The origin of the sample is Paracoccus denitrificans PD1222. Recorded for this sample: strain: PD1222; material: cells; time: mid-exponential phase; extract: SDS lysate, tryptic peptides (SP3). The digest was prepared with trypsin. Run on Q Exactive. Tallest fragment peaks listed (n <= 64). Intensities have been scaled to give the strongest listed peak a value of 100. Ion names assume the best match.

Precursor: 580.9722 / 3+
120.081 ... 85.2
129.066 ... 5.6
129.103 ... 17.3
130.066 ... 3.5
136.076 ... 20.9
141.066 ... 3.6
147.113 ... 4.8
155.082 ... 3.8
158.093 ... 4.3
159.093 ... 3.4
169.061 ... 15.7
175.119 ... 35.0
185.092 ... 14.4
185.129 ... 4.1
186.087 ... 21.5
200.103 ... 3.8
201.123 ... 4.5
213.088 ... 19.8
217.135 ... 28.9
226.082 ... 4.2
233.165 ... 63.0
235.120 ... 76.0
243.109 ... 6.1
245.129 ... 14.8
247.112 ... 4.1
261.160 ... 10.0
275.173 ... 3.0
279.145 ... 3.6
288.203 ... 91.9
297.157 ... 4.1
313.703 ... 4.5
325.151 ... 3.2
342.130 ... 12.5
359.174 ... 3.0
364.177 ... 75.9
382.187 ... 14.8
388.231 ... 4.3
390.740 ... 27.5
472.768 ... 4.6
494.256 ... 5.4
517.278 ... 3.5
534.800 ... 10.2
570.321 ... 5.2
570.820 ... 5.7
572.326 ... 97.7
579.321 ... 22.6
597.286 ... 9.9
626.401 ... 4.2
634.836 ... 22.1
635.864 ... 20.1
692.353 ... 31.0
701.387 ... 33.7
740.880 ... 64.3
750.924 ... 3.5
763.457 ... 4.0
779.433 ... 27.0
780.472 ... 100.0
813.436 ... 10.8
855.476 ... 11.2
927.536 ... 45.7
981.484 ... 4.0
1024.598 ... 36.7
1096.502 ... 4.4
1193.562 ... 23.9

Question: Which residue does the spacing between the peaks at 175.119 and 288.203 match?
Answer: The distance between the peaks is 113.084, which fits the residue mass of leucine or isoleucine (L/I), 113.084.

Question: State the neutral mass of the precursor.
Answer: Neutral mass: 1739.895 Da; formula: (m/z − 1.00728) × 3.

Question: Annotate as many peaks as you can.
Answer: y(1)+ +R = 175.119 | y(2)+ +L = 288.203 | y(4)+ +ND = 517.278 | y(8)+ = 855.476 | y(10)++ +GR = 534.800 | y(11)++ +A = 570.321 | y(12)++ +E = 634.836 | y(13)++ +D = 692.353 | y(14)++ +P = 740.880 | y(14)+++ = 494.256 | b(2)+ +FI = 261.160 | y(1)-NH3+ = 158.093 | a(2)+ = 233.165 | int PDE = 342.130 | Imm-F = 120.081 | y(11)++ 13C = 570.820

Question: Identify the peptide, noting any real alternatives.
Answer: FIPDEAGRPGIANDLR
Reliability: 99%
Other contenders: nothing close